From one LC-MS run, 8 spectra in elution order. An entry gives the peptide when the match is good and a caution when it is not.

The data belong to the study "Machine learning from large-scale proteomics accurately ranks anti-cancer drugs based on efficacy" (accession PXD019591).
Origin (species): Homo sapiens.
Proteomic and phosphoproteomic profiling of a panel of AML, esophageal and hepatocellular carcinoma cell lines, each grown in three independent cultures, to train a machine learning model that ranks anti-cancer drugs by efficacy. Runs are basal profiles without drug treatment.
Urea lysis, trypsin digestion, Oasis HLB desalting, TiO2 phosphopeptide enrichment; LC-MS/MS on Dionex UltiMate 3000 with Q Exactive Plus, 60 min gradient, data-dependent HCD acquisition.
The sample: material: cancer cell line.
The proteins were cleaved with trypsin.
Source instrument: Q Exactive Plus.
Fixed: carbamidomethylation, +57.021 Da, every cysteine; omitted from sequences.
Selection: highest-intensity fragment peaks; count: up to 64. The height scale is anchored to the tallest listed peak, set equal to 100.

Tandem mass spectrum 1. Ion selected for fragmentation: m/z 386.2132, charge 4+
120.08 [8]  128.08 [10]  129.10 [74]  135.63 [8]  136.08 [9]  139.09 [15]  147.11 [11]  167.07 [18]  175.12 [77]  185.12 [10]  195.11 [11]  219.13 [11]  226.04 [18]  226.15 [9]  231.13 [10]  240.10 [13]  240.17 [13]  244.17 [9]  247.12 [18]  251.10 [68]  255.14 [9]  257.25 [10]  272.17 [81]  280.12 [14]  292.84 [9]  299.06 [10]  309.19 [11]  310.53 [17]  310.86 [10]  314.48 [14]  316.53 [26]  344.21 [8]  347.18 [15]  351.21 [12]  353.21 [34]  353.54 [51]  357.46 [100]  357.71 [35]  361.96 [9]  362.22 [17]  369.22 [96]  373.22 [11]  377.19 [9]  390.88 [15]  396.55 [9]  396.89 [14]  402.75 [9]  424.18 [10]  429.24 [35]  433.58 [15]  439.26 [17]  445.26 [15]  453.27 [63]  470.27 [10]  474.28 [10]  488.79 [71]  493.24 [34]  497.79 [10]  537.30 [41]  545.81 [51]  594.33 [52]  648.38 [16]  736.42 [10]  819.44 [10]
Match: KKPNATRPVT[Phospho]PPR, 80%; else KKPNAT[Phospho]RPVTPPR, 15%
Localization is not certain.
Assignments under the best match: {"y1+ +R": 175.12, "y2+ +P": 272.17, "y3+ +P": 369.22, "y3++": 185.12, "b2++ +KK": 129.10, "y2-NH3+": 255.14, "y3-H2O+": 351.21, "y6-H3PO4+": 648.38, "y7-H3PO4++": 402.75, "y8-H3PO4++": 453.27, "y9-H3PO4++": 488.79, "y10-H3PO4++": 545.81, "y11-H3PO4++": 594.33, "b2-NH3+": 240.17, "PP internal": 195.11, "KP internal": 226.15}

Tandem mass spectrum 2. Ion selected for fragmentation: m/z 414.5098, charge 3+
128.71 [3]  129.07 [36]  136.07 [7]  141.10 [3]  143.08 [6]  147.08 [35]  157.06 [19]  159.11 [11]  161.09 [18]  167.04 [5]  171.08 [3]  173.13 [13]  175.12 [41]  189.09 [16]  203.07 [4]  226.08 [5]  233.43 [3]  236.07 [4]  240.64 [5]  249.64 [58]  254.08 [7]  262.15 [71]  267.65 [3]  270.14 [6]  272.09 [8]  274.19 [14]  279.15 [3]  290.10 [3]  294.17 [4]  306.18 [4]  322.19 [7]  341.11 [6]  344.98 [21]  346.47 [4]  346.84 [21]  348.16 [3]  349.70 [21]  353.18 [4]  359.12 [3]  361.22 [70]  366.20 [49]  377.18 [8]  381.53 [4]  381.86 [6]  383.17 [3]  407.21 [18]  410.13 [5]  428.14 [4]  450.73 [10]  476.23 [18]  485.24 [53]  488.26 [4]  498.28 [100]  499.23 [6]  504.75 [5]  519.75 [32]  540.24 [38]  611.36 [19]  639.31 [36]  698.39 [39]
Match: SSS[Phospho]SDSIHSVR, 75%; else SS[Phospho]SSDSIHSVR, 10%; else S[Phospho]SSSDSIHSVR, 10%
Localization is not certain.
Assignments under the best match: {"y1+ +R": 175.12, "y2+ +V": 274.19, "y3+ +S": 361.22, "y4+ +H": 498.28, "y4++": 249.64, "y5+ +I": 611.36, "y5++": 306.18, "y6+ +S": 698.39, "y6++": 349.70, "y7++ +D": 407.21, "y8++ +S": 450.73, "y4-H2O++": 240.64, "y9-H3PO4++": 485.24, "b2-H2O+": 157.06, "a2+": 147.08, "SD internal": 203.07, "SDS-H2O internal": 272.09, "SDS internal": 290.10}

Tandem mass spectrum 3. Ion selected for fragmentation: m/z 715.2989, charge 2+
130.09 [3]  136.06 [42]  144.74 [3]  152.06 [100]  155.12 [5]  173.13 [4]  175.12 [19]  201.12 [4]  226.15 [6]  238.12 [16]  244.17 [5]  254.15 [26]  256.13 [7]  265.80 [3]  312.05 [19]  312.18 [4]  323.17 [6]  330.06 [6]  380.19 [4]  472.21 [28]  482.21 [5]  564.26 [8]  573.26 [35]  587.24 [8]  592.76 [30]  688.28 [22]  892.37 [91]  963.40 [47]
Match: VSS[Phospho]LAGFTDCHR, 90%; else VS[Phospho]SLAGFTDCHR, 10%
Localization is not certain.
Assignments under the best match: {"y1+ +R": 175.12, "y2+ +H": 312.18, "y3+ +C": 472.21, "y4+ +D": 587.24, "y5+ +T": 688.28, "y7+ +GF": 892.37, "y8+ +A": 963.40, "y8++": 482.21, "y10-H3PO4++": 573.26, "b3-H3PO4+": 256.13}

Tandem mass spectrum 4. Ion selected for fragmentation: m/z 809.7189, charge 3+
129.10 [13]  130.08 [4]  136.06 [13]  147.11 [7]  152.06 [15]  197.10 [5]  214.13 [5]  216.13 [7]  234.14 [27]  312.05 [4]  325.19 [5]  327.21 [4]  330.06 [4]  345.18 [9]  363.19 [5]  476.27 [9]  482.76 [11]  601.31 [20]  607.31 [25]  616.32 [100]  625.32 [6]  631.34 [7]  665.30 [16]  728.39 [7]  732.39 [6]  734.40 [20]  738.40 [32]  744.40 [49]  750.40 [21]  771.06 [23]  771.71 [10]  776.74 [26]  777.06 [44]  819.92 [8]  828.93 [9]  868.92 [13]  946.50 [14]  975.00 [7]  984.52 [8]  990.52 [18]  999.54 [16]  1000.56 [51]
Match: GRLPNNSS[Phospho]RPST[Phospho]PTINVLESK, 30%; else GRLPNNS[Phospho]SRPST[Phospho]PTINVLESK, 30%; else GRLPNNSS[Phospho]RPS[Phospho]TPTINVLESK, 15%; else GRLPNNS[Phospho]SRPS[Phospho]TPTINVLESK, 10%; else something else, 15%
Localization is not certain.
Assignments under the best match: {"y1+ +K": 147.11, "y2+ +S": 234.14, "y3+ +E": 363.19, "y4+ +L": 476.27, "y9+": 1000.56, "b2+ +GR": 214.13, "b3+ +L": 327.21, "y1-H2O+": 129.10, "y1-NH3+": 130.08, "y2-H2O+": 216.13, "y3-H2O+": 345.18, "b2-NH3+": 197.10, "b9-H3PO4++": 482.76, "b12-H3PO4++": 665.30, "p-H3PO4+++": 777.06, "LPN internal": 325.19}

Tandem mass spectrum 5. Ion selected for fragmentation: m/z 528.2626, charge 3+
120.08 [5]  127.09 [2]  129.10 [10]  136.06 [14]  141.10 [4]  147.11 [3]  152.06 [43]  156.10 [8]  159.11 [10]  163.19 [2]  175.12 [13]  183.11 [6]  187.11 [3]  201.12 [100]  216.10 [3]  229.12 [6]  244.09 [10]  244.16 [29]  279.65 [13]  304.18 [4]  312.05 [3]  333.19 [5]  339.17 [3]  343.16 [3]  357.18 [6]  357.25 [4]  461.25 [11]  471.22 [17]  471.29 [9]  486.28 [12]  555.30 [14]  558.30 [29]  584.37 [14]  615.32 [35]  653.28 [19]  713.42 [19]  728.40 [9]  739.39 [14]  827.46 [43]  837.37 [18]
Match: RFS[Phospho]LSPSLGPQASR, 70%; else RFSLS[Phospho]PSLGPQASR, 25%
Localization is not certain.
Assignments under the best match: {"y1+ +R": 175.12, "y3+ +AS": 333.19, "y4+ +Q": 461.25, "y5+ +P": 558.30, "y5++": 279.65, "y6+ +G": 615.32, "y7+ +L": 728.40, "b2+ +RF": 304.18, "b4-H3PO4+": 486.28, "b5-H2O+": 653.28, "b7-H2O+": 837.37, "imm(F)": 120.08}

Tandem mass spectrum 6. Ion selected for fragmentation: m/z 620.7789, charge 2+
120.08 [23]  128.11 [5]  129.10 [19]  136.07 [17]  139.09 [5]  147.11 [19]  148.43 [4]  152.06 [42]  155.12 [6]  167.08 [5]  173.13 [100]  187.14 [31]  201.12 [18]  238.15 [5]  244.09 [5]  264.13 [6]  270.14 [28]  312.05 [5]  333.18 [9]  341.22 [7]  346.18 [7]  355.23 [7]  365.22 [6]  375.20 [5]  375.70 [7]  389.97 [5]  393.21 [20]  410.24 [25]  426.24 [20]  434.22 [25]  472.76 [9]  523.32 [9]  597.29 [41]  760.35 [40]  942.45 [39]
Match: SIS[Phospho]LYYTGEK, 99%
Assignments: {"y1+ +K": 147.11, "y3+ +GE": 333.18, "y4+ +T": 434.22, "y5+ +Y": 597.29, "y6+ +Y": 760.35, "b2+ +SI": 201.12, "y1-H2O+": 129.10, "y8-H3PO4+": 942.45, "b3-H3PO4+": 270.14, "a2+": 173.13}

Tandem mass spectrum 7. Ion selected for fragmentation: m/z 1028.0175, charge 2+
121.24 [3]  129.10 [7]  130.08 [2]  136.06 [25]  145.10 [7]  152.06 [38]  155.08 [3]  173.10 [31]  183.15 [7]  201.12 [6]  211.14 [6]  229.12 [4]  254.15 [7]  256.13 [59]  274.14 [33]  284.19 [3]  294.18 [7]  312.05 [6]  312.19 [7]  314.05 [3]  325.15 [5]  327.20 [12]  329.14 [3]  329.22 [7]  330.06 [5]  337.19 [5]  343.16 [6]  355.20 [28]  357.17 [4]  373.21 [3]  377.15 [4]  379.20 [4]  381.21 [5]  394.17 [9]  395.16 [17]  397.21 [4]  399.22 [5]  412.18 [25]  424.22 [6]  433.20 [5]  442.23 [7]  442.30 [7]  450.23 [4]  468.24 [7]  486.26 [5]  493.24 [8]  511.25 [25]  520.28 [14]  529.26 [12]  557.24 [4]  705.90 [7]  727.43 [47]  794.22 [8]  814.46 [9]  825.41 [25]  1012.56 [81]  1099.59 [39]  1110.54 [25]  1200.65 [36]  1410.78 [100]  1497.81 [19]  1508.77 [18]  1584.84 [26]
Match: TATVSSPLTSPTSPSTLS[Phospho]LK, 95%
Assignments: {"y7+": 825.41, "y10+ +PTS": 1110.54, "y14+": 1508.77, "b3+ +TAT": 274.14, "b4+ +V": 373.21, "y1-H2O+": 129.10, "y1-NH3+": 130.08, "y3-H3PO4+": 329.22, "y4-H3PO4+": 442.30, "y7-H3PO4+": 727.43, "y8-H3PO4+": 814.46, "y10-H3PO4+": 1012.56, "y11-H3PO4+": 1099.59, "y12-H3PO4+": 1200.65, "y14-H3PO4+": 1410.78, "y14-H3PO4++": 705.90, "y15-H3PO4+": 1497.81, "y16-H3PO4+": 1584.84, "b2-H2O+": 155.08, "b3-H2O+": 256.13, "b4-H2O+": 355.20, "b5-H2O+": 442.23, "b6-H2O+": 529.26, "a2+": 145.10, "PL-CO internal": 183.15, "TV internal": 201.12, "PL internal": 211.14, "PLT-H2O internal": 294.18, "PLT internal": 312.19, "LS[Phospho]L internal": 394.17, "SPLT internal": 399.22}

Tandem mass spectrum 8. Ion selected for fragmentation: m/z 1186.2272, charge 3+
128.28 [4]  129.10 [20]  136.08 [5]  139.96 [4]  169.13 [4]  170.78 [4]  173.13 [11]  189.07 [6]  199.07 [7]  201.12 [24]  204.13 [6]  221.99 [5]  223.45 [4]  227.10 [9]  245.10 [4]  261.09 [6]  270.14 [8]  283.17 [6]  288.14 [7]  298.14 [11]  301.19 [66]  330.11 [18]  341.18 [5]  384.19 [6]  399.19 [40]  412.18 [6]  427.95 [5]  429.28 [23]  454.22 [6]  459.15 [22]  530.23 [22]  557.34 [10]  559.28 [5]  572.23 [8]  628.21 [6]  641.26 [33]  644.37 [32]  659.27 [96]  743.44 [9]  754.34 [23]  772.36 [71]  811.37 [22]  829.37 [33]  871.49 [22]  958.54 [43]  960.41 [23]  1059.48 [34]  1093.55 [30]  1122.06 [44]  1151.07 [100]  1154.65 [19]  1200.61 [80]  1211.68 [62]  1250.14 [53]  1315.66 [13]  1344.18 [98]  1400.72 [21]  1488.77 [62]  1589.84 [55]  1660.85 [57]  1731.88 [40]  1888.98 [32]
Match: SLS[Phospho]EMEIGMVVGGPEASAAATGGYGPVSGAVSGAKPGK, 98%
Assignments: {"y2+ +GK": 204.13, "y3+ +P": 301.19, "y4+ +K": 429.28, "y6+ +GA": 557.34, "y7+ +S": 644.37, "y8+ +V": 743.44, "y10+ +GA": 871.49, "y11+ +S": 958.54, "y13+ +PV": 1154.65, "y14+ +G": 1211.68, "y17+ +GGY": 1488.77, "y18+ +T": 1589.84, "y19+ +A": 1660.85, "y20+ +A": 1731.88, "y27++": 1151.07, "y28++ +V": 1200.61, "y29++ +V": 1250.14, "y30++ +M": 1315.66, "y31++ +G": 1344.18, "y32++ +I": 1400.72, "b2+ +SL": 201.12, "b5+ +S[Phospho]EM": 628.21, "y1-H2O+": 129.10, "y3-H2O+": 283.17, "b3-H3PO4+": 270.14, "b4-H3PO4+": 399.19, "b5-H3PO4+": 530.23, "b6-H3PO4+": 659.27, "b7-H3PO4+": 772.36, "b8-H3PO4+": 829.37, "b9-H3PO4+": 960.41, "b10-H3PO4+": 1059.48, "a2+": 173.13, "GM internal": 189.07, "PE internal": 227.10, "EM internal": 261.09, "GMV internal": 288.14, "PEA internal": 298.14, "GPVS internal": 341.18, "imm(Y)": 136.08}